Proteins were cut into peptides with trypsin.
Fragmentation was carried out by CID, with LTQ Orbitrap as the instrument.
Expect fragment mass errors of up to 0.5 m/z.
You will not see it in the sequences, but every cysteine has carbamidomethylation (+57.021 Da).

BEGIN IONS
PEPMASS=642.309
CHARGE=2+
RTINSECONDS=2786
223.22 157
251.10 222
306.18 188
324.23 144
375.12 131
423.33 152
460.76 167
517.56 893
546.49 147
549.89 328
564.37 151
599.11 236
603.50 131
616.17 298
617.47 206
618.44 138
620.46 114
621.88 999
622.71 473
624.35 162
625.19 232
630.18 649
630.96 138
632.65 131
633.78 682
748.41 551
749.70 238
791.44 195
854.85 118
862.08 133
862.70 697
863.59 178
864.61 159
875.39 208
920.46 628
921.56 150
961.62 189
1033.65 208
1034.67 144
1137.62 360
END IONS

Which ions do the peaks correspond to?
y5 = 546.49 | y6 = 617.47 | y7 = 748.41 | y7²⁺ = 375.12 | y9 = 920.46 | y9²⁺ = 460.76 | y10 = 1033.65 | y10²⁺ = 517.56 | y11²⁺ = 599.11 | b2 = 251.10 | b11 = 1137.62 | b8-H2O = 791.44 | a2 = 223.22 | prec-H2O²⁺ = 633.78 | y9 M+1 = 921.56 | y10 M+1 = 1034.67

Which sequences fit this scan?
SYLGDMAARGDK
Match probability: 99%

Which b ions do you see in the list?
b2 and b11.

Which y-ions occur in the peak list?
y5, y6, y7, y9, y10 and y11.

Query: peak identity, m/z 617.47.
It is y6 at m/z 617.47: the last 6 residues (AARGDK), charge 1+.